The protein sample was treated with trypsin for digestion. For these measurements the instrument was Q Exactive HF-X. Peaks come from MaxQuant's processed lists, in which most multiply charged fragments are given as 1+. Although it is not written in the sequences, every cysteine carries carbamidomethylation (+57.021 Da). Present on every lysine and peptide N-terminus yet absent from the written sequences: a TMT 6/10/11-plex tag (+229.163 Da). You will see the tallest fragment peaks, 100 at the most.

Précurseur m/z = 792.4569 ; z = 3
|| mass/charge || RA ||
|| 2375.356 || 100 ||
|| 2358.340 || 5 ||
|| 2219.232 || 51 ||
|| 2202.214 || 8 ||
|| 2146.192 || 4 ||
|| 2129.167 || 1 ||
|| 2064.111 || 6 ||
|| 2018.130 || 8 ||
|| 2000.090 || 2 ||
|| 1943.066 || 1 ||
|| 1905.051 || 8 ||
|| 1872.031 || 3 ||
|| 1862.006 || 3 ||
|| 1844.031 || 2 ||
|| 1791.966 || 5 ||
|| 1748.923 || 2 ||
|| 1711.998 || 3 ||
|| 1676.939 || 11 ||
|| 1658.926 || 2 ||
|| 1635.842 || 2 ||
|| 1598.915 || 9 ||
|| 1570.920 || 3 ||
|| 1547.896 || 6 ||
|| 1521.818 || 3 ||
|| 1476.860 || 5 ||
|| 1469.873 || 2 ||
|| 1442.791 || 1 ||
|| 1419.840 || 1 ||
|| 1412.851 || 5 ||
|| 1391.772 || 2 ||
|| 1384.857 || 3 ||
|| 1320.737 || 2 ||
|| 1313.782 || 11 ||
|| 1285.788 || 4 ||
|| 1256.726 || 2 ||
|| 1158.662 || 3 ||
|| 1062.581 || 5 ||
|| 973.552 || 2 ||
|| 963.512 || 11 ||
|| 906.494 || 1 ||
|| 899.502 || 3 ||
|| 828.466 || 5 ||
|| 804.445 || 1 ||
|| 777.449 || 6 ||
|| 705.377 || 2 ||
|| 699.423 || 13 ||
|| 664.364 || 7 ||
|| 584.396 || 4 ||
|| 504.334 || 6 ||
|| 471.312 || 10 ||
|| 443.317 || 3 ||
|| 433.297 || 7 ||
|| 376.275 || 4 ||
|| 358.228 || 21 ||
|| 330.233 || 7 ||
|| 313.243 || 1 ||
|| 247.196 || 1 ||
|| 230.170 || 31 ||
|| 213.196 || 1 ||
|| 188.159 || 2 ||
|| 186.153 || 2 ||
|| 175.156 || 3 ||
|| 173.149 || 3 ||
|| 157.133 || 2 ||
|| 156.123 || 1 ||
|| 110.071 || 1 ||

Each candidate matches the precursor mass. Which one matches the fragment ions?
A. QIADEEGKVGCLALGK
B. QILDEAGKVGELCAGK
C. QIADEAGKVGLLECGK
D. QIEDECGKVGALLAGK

Answer B: QILDEAGKVGELCAGK.

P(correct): 0.99
Fragment annotation: y1+ 376.275; y2+ 433.297; y3+ 504.334; y4+ 664.364; y5+ 777.449; y6+ 906.494; y7+ 963.512; y8+ 1062.581; y9+ 1419.840; y10+ 1476.860; y11+ 1547.896; y12+ 1676.939; y13+ 1791.966; y14+ 1905.051; y15+ 2018.130; b1+ 358.228; b2+ 471.312; b3+ 584.396; b4+ 699.423; b5+ 828.466; b6+ 899.502; b8+ 1313.782; b9+ 1412.851; b10+ 1469.873; b11+ 1598.915; b12+ 1711.998; b13+ 1872.031; b14+ 1943.066; b15+ 2000.090; y12-H2O+ 1658.926; a1+ 330.233; a2+ 443.317; a8+ 1285.788; a9+ 1384.857; a11+ 1570.920; a13+ 1844.031; prec+ 2375.356; intact tag 230.170